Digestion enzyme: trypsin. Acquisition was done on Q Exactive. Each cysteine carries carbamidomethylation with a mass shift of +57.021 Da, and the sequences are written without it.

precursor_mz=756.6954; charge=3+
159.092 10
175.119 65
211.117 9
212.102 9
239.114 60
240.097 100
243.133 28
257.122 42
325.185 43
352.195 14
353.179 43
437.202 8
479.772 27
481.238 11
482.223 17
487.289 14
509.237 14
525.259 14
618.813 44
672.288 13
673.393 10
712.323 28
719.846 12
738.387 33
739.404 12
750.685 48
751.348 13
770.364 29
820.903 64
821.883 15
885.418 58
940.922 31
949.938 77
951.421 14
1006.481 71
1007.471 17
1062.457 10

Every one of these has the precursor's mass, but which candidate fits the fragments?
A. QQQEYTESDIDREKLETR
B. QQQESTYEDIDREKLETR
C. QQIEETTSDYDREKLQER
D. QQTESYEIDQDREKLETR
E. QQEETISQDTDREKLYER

Answer C: QQIEETTSDYDREKLQER. In terms of matched b and y ions, the counts are 3 for A, 3 for B, 11 for C, 3 for D and 4 for E.

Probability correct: 99%
Ion assignments:
175.119,y1+
673.393,y5+
479.772,y7++
618.813,y9++
719.846,y11++
770.364,y12++
820.903,y13++
885.418,y14++
949.938,y15++
1006.481,y16++
257.122,b2+
940.922,y15-H2O++
239.114,b2-H2O+
240.097,b2-NH3+
352.195,b3-H2O+
353.179,b3-NH3+
481.238,b4-H2O+
482.223,b4-NH3+
712.323,b6-NH3+
750.685,precursor-H2O+++
243.133,int. IE